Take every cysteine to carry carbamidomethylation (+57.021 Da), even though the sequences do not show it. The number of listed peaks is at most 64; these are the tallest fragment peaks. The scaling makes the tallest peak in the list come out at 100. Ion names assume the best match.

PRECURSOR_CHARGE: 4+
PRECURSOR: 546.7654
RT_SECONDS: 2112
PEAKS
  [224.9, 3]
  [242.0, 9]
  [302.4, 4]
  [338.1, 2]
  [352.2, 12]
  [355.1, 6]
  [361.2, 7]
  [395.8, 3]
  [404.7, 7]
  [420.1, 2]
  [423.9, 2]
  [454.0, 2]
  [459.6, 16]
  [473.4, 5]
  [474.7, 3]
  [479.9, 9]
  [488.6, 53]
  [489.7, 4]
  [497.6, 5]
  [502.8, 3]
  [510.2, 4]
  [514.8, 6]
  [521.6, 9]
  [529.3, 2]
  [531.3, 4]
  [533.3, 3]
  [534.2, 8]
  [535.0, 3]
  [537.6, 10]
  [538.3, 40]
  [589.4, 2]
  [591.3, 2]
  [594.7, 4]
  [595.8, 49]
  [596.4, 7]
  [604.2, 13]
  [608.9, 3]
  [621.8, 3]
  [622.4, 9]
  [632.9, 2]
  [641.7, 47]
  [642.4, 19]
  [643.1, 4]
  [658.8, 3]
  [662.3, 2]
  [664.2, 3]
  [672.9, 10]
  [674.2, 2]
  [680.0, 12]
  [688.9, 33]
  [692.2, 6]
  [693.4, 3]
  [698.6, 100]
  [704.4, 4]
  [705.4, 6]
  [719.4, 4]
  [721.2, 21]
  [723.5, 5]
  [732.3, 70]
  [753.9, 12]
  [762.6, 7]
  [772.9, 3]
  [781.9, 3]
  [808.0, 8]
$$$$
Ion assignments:
ion	m/z
b3	420.1
y11+++	459.6
y12+++	488.6
y4	534.2
y9++	538.3
y10++	595.8
b5-H2O or b15+++	604.2
b5	622.4
b11++	641.7
y5	662.3
y11++	688.9
b6	721.2
y12++	732.3
Proposed peptide: KCMTTVSWDGDKLQCVQK
Probability correct: 99%
Other possibilities: none found
Calculated mass: 2183.0173 Da; Mass error: +6.9 ppm; Matched intensity: 50%; Cleavages seen: 9 of 17; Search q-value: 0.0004; Protein's organism: Homo sapiens; Neutral mass: 2183.032 Da; Stretches of unproven order: K1-M3, G10-D11, K12-L13, C15-K18

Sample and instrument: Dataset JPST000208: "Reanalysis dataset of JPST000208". The sample was taken from Homo sapiens. Sample details: material: cultured cells; health: colorectal cancer; mixed cell lines: SW480 (non-metastatic) and SW620 (metastatic). Digestion enzyme: trypsin. The mass spectrometer used for acquisition was LTQ Orbitrap Velos. Low-resolution MS/MS; allow 0.5 m/z on fragment masses.